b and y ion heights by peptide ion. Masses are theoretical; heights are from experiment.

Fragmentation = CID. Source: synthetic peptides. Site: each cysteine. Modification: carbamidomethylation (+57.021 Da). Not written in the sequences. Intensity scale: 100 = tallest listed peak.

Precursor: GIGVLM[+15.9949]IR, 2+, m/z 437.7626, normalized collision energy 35
171.1128,15 b2;175.1190,8 y1;228.1343,9 b3;274.6649,3 y4 2+;
288.2030,6 y2;324.1991,2 y5 2+;327.2027,47 b4;352.7098,26 y6 2+;
409.2519,17 y7 2+;548.3225,100 y4;587.3221,5 b6;647.3909,7 y5;
700.4062,15 b7;704.4124,77 y6;817.4964,1 y7

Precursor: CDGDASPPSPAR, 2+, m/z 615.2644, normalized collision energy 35
175.1190,1 y1;246.1561,1 y2;276.0649,4 b2;312.6768,1 y6 2+;
333.0863,2 b3;343.2088,10 y3;356.1928,1 y7 2+;430.2408,4 y4;
448.1133,9 b4;449.2249,2 y9 2+;477.7356,4 y10 2+;519.1504,11 b5;
527.2936,5 y5;535.2491,1 y11 2+;606.1824,71 b6;624.3464,100 y6;
703.2352,1 b7;711.3784,25 y7;782.4155,13 y8;800.2880,3 b8;
887.3199,8 b9;897.4424,2 y9;954.4639,9 y10;984.3727,1 b10;
1055.4098,4 b11;1069.4908,1 y11

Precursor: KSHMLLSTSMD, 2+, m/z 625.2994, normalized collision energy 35
216.1343,2 b2;265.0853,18 y2;299.1625,1 b5 2+;352.1173,11 y3;
353.1932,8 b3;399.2206,3 b7 2+;449.7444,4 b8 2+;453.1650,9 y4;
484.2337,44 b4;493.2604,43 b9 2+;540.1970,53 y5;558.7806,100 b10 2+;
561.2519,1 y10 2+;597.3177,45 b5;653.2811,22 y6;710.4018,99 b6;
766.3651,16 y7;797.4338,26 b7;897.4056,9 y8;898.4815,26 b8;
985.5135,35 b9;1034.4645,9 y9;1116.5540,2 b10;1121.4966,4 y10

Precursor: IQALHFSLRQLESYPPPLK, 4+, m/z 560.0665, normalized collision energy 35
179.1284,1 y3 2+;227.6548,1 y4 2+;242.1499,12 b2;260.1969,1 y2;
276.1812,34 y5 2+;282.1686,2 b5 2+;313.1870,3 b3;355.7029,4 b6 2+;
356.2101,4 b9 3+;357.2496,6 y3;398.8962,2 b10 3+;399.2189,2 b7 2+;
401.2289,2 y7 2+;426.2711,1 b4;436.5909,5 b11 3+;443.2505,1 y11 3+;
454.3024,20 y4;479.6051,25 b12 3+;480.9452,2 y12 3+;508.6158,23 b13 3+;
522.2922,1 y9 2+;533.8115,11 b9 2+;551.3552,100 y5;562.9703,1 b14 3+;
563.3300,1 b5;586.3215,1 y10 2+;595.3212,3 b15 3+;597.8408,3 b10 2+;
604.6649,12 y15 3+;627.6721,2 b16 3+;642.3596,15 y16 3+;654.3828,8 b11 2+;
660.0230,13 b17 3+;664.3721,1 y11 2+;697.7177,6 b18 3+;710.3984,4 b6;
714.4185,8 y6;718.9041,32 b12 2+;720.9141,7 y12 2+;762.4201,94 b13 2+;
764.4301,21 y13 2+;797.4304,1 b7;801.4505,11 y7;837.9643,14 y14 2+;
843.9517,29 b14 2+;892.4781,1 b15 2+;906.4938,2 y15 2+;910.5145,1 b8;
930.4931,1 y8;963.0358,1 y16 2+;989.5309,1 b17 2+;998.5544,1 y17 2+;
1043.5771,1 y9;1062.5836,1 y18 2+;1066.6156,1 b9;1171.6357,1 y10;
1194.6742,1 b10;1307.7583,1 b11;1523.8329,1 b13

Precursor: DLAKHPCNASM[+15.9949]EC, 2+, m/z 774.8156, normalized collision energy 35
229.1183,2 b2;300.1554,6 b3;308.0911,6 y2;428.2504,4 b4;
455.1265,6 y3;504.2400,2 b9 2+;542.1585,11 y4;561.1941,1 y9 2+;
565.3093,10 b5;613.1956,10 y5;621.2737,12 b11 2+;625.2416,13 y10 2+;
660.7601,22 y11 2+;662.3621,7 b6;685.7950,75 b12 2+;717.3021,58 y12 2+;
727.2385,12 y6;822.3927,9 b7;887.2692,8 y7;936.4356,15 b8;
984.3220,100 y8;1007.4727,35 b9;1094.5048,15 b10;1121.3809,26 y9;
1241.5402,17 b11;1249.4758,7 y10;1320.5129,3 y11;1370.5828,7 b12

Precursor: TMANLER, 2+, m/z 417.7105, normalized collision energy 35
175.1190,3 y1;233.0954,26 b2;266.1479,1 y4 2+;301.6665,1 y5 2+;
304.1326,9 b3;304.1616,9 y2;367.1867,2 y6 2+;531.2595,11 b5;
531.2885,11 y4;602.3256,100 y5;660.3021,1 b6;733.3661,1 y6

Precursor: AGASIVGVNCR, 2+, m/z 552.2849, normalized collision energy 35
175.1190,4 y1;200.1030,2 b3;287.1350,2 b4;303.1448,1 y5 2+;
335.1496,5 y2;352.6790,2 y6 2+;400.2191,25 b5;409.2211,2 y7 2+;
449.1925,33 y3;488.2556,19 y9 2+;499.2875,28 b6;548.2609,7 y4;
605.2824,100 y5;655.3774,14 b8;704.3508,87 y6;769.4203,4 b9;
817.4349,10 y7;904.4669,5 y8;929.4509,3 b10;975.5040,4 y9

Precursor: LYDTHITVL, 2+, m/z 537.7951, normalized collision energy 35
231.1703,19 y2;277.1547,21 b2;332.2180,5 y3;342.2080,14 y6 2+;
372.1898,1 b6 2+;392.1816,8 b3;399.7214,2 y7 2+;422.7136,9 b7 2+;
445.3021,7 y4;472.2478,100 b8 2+;481.2531,25 y8 2+;493.2293,9 b4;
582.3610,2 y5;630.2882,10 b5;683.4086,8 y6;743.3723,15 b6;
798.4356,74 y7;844.4199,43 b7;943.4883,67 b8;961.4989,11 y8

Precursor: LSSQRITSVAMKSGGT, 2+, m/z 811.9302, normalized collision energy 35
234.1084,1 y3;288.1554,1 b3;321.1405,1 y4;416.2140,1 b4;
419.2104,2 y9 2+;437.2431,2 b8 2+;449.2354,21 y5;486.7773,3 b9 2+;
522.2958,5 b10 2+;526.2762,3 y11 2+;572.3151,10 b5;580.2759,22 y6;
587.8161,4 b11 2+;604.3268,9 y12 2+;651.3130,36 y7;685.3992,14 b6;
695.3796,76 b13 2+;711.8721,14 y14 2+;723.8903,27 b14 2+;750.3815,23 y8;
752.4011,33 b15 2+;755.3881,13 y15 2+;786.4468,19 b7;837.4135,8 y9;
873.4789,10 b8;938.4612,7 y10;972.5472,67 b9;1043.5844,56 b10;
1051.5452,2 y11;1174.6249,100 b11;1207.6464,1 y12;1302.7198,17 b12;
1335.7050,1 y13;1389.7518,1 b13;1422.7369,1 y14

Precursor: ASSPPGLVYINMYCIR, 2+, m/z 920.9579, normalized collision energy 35
288.2030,1 y2;343.1612,1 b4;440.2140,1 b5;448.2337,3 y3;
497.2354,1 b6;566.7675,1 y8 2+;610.3195,6 b7;611.2970,8 y4;
701.3545,1 y11 2+;709.3879,11 b8;742.3375,4 y5;749.8809,3 y12 2+;
798.4073,100 y13 2+;841.9233,33 y14 2+;856.3804,23 y6;872.4512,5 b9;
885.4393,11 y15 2+;969.4645,8 y7;985.5353,7 b10;1099.5782,3 b11;
1132.5278,33 y8;1230.6188,6 b12;1231.5962,25 y9;1344.6803,2 y10;
1393.6820,2 b13;1401.7018,4 y11;1498.7545,5 y12;1553.7126,1 b14;
1595.8073,2 y13;1666.7968,3 b15

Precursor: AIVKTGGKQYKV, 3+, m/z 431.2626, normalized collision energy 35
185.1284,10 b2;205.1259,1 y3 2+;246.1812,1 y2;257.1734,1 b5 2+;
269.1552,1 y4 2+;284.1969,2 b3;314.1949,1 b7 2+;333.2027,1 y5 2+;
361.7134,1 y6 2+;378.2423,1 b8 2+;390.2242,1 y7 2+;409.2445,5 y3;
412.2918,1 b4;440.7480,2 y8 2+;442.2716,1 b9 2+;504.7955,25 y9 2+;
513.3395,1 b5;523.8033,2 b10 2+;537.3031,4 y4;554.3297,100 y10 2+;
570.3610,1 b6;587.8508,21 b11 2+;610.8717,9 y11 2+;627.3824,1 b7;
665.3981,1 y5;722.4196,1 y6;755.4774,3 b8;779.4410,1 y7;
880.4887,4 y8;883.5359,1 b9;1008.5837,1 y9;1046.5994,1 b10

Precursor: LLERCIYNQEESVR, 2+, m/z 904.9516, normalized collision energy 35
274.1874,3 y2;356.2180,2 b3;361.2194,27 y3;431.2067,1 y7 2+;
490.2620,33 y4;512.3191,16 b4;595.8030,4 b9 2+;619.3046,9 y5;
649.2957,1 y10 2+;660.3243,7 b10 2+;672.3497,9 b5;724.8456,2 b11 2+;
727.3463,100 y11 2+;747.3632,12 y6;768.3616,11 b12 2+;785.4338,18 b6;
791.8676,7 y12 2+;848.4096,6 y13 2+;861.4061,39 y7;948.4971,24 b7;
1024.4694,47 y8;1062.5400,15 b8;1137.5535,22 y9;1190.5986,14 b9;
1297.5841,45 y10;1319.6412,44 b10;1448.6838,38 b11;1453.6852,1 y11;
1535.7158,5 b12;1634.7843,31 b13

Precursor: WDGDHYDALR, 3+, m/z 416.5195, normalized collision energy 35
144.6051,1 y2 2+;175.1190,4 y1;180.1237,2 y3 2+;237.6372,1 y4 2+;
288.2030,8 y2;302.1135,6 b2;306.1141,3 b5 2+;319.1689,8 y5 2+;
359.1350,21 b3;359.2401,21 y3;387.6983,14 y6 2+;445.1592,8 b7 2+;
445.2118,8 y7 2+;473.7225,100 y8 2+;474.1619,100 b4;474.2671,100 y4;
531.2360,63 y9 2+;537.2198,2 b9 2+;611.2208,1 b5;637.3304,15 y5;
774.2842,1 b6;774.3893,1 y6;889.3111,1 b7;889.4163,1 y7